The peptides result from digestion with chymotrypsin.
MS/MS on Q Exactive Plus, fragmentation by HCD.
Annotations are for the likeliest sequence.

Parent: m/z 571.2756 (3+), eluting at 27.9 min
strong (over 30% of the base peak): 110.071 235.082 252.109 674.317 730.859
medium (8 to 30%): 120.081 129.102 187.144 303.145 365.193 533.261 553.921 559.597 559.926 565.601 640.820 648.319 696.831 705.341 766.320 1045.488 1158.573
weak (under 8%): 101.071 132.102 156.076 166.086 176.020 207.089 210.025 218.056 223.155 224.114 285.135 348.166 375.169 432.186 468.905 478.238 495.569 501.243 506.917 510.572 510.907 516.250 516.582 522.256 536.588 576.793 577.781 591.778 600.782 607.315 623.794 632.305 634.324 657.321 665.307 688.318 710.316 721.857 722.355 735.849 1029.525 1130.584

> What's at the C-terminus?
F (phenylalanine).

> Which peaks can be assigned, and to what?
Imm-H at 110.07 | b2 at 252.11 | y12++ at 730.86 | b2-NH3 at 235.08 | y11++ at 674.32 | precursor-NH3+++ at 565.60 | y2 at 303.15 | y13+++ at 533.26 | b3 at 365.19 | b12++ at 705.34 | Imm-F at 120.08 | b12-NH3++ at 696.83 | b11++ at 640.82 | a2 at 224.11 | y10++ at 623.79 | y12-H2O++ 13C at 722.36 | y12-H2O++ at 721.86 | y1 at 166.09 | b11-NH3++ at 632.31 | b10++ at 576.79 | y2-H2O at 285.14 | y3 at 432.19 | y11-H2O++ at 665.31 | Imm-Q at 101.07 | b3-NH3 at 348.17

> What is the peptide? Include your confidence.
NHITTRVNSEQEHF
Posterior probability: 0.99